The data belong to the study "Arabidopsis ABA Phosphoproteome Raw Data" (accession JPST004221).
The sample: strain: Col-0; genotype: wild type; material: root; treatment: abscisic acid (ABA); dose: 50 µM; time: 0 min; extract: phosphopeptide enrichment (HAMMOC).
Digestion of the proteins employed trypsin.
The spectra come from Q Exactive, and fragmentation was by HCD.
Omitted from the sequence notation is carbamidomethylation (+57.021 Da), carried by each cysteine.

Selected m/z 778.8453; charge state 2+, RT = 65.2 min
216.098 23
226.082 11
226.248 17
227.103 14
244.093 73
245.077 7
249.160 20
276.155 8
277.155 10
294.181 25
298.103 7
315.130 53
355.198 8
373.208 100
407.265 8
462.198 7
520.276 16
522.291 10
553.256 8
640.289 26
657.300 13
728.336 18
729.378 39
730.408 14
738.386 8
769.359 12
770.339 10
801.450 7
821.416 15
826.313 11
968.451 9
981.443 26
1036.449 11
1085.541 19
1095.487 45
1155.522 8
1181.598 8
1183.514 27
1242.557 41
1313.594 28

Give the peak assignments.
294.181 → y2 +FK
407.265 → y3 +I
522.291 → y4 +D
821.416 → y7 +NNA
981.443 → y8 +C
1095.487 → y9 +N
1242.557 → y10 +F
1313.594 → y11 +A
657.300 → y11 2+
244.093 → b2 +NE
315.130 → b3 +A
462.198 → b4 +F
277.155 → y2-NH3
226.082 → b2-H2O
298.103 → b3-NH3
216.098 → a2

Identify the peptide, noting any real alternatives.
1. NEAFNCNNADIFK - very strong, 99%

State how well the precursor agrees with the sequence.
Taking 778.8435 as the calculated m/z, the error equals +2.3 ppm.